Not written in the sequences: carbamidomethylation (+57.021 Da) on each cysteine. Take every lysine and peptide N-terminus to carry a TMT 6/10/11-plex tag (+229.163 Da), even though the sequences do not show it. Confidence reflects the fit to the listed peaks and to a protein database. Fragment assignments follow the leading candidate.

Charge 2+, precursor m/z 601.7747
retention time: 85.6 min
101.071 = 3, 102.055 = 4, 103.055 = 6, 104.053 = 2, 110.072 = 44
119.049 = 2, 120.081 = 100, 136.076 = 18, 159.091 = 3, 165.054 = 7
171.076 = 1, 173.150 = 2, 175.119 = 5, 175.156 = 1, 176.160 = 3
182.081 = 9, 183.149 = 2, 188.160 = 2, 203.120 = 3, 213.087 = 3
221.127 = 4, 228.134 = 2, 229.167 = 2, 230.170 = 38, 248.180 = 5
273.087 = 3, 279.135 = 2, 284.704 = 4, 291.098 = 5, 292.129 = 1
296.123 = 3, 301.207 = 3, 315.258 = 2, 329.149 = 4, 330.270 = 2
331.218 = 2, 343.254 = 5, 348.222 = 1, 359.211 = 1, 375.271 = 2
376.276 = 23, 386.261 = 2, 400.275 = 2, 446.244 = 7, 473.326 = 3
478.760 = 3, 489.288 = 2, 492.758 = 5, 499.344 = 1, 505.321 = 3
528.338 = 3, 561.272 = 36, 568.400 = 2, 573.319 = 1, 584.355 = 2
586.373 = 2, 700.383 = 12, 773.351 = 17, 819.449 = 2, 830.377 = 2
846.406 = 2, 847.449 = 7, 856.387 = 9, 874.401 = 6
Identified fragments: 182.081: y1 +Y; 329.149: y2 +F; 331.218: b1 +T; 446.244: b2 +D; 561.272: b3 +D; 773.351: b5 +PD; 874.401: b6 +T; 856.387: b6-H2O; 846.406: a6; 213.087: internal-DP; 120.081: immonium F; 136.076: immonium Y; 230.170: whole tag
Possible identities:
- TDDPDTFY (confidence 98%)
PTMs: only the fixed ones; Calculated mass: 1201.5342 Da; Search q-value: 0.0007; Specificity: one end was not made by the enzyme

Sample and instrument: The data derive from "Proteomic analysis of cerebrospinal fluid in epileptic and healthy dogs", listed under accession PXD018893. Sample from Canis lupus familiaris. Experimental condition: material: cerebrospinal fluid. The protease used was trypsin. MS/MS acquired on Q Exactive Plus.